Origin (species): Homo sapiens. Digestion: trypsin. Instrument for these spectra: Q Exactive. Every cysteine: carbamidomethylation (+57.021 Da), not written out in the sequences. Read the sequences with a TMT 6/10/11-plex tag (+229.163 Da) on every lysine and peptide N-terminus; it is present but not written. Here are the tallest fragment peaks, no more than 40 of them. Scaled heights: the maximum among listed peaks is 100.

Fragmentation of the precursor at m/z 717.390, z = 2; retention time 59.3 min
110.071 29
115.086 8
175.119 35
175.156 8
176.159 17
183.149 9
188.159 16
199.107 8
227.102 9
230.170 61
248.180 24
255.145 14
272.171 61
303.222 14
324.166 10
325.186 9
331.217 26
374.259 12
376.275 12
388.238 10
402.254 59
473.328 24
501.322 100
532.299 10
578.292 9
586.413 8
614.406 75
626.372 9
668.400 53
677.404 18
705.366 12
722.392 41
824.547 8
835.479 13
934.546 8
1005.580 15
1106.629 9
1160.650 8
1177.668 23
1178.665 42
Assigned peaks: 175.119: y1, 230.170: cleaved tag, 255.145: y2-NH3, 272.171: y2, 303.222: a1, 325.186: int(PIN), 331.217: b1, 374.259: a2, 402.254: b2, 473.328: a3, 501.322: b3, 586.413: a4, 614.406: b4, 668.400: precursor-H3PO4(2+), 722.392: y7-H3PO4, 824.547: b6, 835.479: y8-H3PO4, 934.546: y9-H3PO4, 1005.580: y10-H3PO4
Candidate peptides: {"TAVIPINGS(+79.97)PR": "99%"}
PTMs: phosphorylation on S9
Molecular formula: C57[13C]4H106N16[15N]O20P
Theoretical neutral mass: 1432.7642 Da
Backbone bonds with an ion: 7 of 10
Organism: Homo sapiens
Order not fixed by the main ion series: P5-I6, N7-S9